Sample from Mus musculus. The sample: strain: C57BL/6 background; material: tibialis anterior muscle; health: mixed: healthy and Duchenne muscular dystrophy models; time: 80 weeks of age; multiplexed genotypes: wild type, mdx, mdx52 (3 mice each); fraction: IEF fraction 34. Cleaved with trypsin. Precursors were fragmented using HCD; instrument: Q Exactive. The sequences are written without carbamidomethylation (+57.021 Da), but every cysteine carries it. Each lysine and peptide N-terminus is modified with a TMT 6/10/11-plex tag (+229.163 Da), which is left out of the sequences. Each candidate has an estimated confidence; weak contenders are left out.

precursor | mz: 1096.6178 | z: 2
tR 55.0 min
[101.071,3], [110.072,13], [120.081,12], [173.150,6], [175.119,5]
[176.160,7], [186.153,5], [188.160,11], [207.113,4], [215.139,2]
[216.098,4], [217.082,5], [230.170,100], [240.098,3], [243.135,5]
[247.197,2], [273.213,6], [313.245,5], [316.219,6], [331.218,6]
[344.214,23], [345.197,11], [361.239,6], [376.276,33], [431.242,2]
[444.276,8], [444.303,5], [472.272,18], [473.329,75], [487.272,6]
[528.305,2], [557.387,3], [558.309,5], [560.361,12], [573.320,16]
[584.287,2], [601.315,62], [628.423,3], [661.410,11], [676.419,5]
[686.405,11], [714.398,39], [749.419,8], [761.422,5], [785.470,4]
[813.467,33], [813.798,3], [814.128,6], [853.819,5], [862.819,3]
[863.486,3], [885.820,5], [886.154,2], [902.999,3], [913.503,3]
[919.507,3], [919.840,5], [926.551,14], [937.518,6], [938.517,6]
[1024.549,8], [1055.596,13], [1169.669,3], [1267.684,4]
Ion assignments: 376.276 = y1; 473.329 = y2; 560.361 = y3; 661.410 = y4; 937.518 = y6; 1024.549 = y7; 344.214 = b1; 472.272 = b2; 601.315 = b3; 714.398 = b4; 813.467 = b5; 926.551 = b6; 1055.596 = b7; 919.507 = y6-H2O; 584.287 = b3-NH3; 316.219 = a1; 444.276 = a2; 573.320 = a3; 686.405 = a4; 785.470 = a5; 215.139 = internal-EI-CO; 243.135 = internal-EI; 101.071 = immonium Q; 120.081 = immonium F; 230.170 = whole tag; 938.517 = y6 isotope
Sequences that fit:
  NQEIVIEISFETSPK, near certain, 99%
Elemental formula: C93[13C]8H164N20[15N]2O31
Theoretical neutral mass: 2191.2142 Da
Mass error: +3.1 ppm
Explained intensity: 73%
Cleavages seen: 13 of 14
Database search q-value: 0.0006
Protein's organism: Mus musculus